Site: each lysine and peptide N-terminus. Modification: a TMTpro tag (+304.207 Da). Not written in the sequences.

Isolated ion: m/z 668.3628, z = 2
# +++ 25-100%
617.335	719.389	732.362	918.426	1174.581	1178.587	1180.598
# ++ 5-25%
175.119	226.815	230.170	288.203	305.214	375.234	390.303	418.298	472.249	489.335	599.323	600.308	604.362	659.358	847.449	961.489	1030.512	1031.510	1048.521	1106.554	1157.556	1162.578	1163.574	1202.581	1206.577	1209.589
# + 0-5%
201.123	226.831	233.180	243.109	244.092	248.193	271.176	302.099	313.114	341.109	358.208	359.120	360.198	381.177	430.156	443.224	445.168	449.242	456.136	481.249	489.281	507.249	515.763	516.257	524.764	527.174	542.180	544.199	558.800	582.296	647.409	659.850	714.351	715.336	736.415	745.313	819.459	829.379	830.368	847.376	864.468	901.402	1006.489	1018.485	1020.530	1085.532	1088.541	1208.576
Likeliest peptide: IADDQNSLR
ID confidence: 99%
Modifications: only the fixed ones
Calculated mass: 1334.7115 Da
Error: -0.3 ppm
Intensity explained: 51%
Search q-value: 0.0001
Precursor neutral mass: 1334.711 Da
Order not fixed by the main ion series: none
Assignments: y5 617.335; y6 732.362; b4 719.389; y8 918.426; b3 604.362; b1 418.298; y1 175.119; a1 390.303; b2 489.335; y5-17 600.308; tag ion 305.214; b5 847.449; y4-17 472.249; b7 1048.521; b6 961.489; precursor-18^2+ 659.358; y5-18 599.323; y2 288.203; y3 375.234; b7-18 1030.512; y4 489.281; precursor-17^2+ 659.850; y6-17 715.336; y2-17 271.176; y3-17 358.208; DQ internal 244.092; y6-18 714.351; y7-17 830.368; QNSL internal 443.224; a7 1020.530; ADDQ internal 430.156; SL internal 201.123; DQNS internal 445.168; DDQ internal 359.120; y7-18 829.379; QN internal 243.109; ADD internal 302.099; y8-17 901.402

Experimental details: Digestion of the proteins employed trypsin. Acquired on Orbitrap Fusion Lumos.